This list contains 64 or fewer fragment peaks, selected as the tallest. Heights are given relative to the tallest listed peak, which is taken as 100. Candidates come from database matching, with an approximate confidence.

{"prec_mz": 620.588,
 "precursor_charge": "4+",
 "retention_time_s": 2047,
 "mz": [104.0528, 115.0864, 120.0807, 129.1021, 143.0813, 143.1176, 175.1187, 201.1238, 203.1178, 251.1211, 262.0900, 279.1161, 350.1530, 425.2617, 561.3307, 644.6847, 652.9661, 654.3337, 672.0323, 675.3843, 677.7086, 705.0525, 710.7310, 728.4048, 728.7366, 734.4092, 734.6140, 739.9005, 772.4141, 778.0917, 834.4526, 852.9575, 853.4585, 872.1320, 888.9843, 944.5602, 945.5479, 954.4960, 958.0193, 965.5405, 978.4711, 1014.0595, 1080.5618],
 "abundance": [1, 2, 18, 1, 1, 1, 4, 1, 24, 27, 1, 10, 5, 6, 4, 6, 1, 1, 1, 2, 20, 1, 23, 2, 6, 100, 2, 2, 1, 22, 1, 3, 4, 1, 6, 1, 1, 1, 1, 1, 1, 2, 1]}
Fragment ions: 175.1187 is y1, 425.2617 is y3, 654.3337 is y5, 561.3307 is y9++, 675.3843 is y11++, 739.9005 is y12++, 852.9575 is y14++, 644.6847 is y16+++, 677.7086 is y17+++, 710.7310 is y18+++, 734.4092 is y19+++, 778.0917 is y20+++, 279.1161 is b2, 350.1530 is b3, 958.0193 is y16-NH3++, 251.1211 is a2, 104.0528 is immonium M, 120.0807 is immonium F, 853.4585 is y14++ iso1
Best hit: FMAVVARPEEIDRVLVNDLHR
ID confidence: 0.99
Modified residues: none; Elemental formula: C109H179N33O31S; Intensity explained: 80%; Bond coverage: 12 of 20; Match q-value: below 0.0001; Protein: Peptidase M16 domain protein (Amuc_0576, B2UPD6); Precursor neutral mass: 2478.323 Da; Residues whose order the peaks leave open: A6-R7, P8-E9, I11-D12, R13-V16, N17-D18, L19-H20

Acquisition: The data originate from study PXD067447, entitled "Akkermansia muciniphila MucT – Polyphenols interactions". The specimen is from Akkermansia muciniphila ATCC BAA-835. Recorded for this sample: strain: MucT (ATCC BAA-835); material: cells; medium: basal medium; treatment: vehicle control; time: 12 h. The proteins were cleaved with trypsin. Note that the data were acquired on Orbitrap Exploris 480 with HCD fragmentation.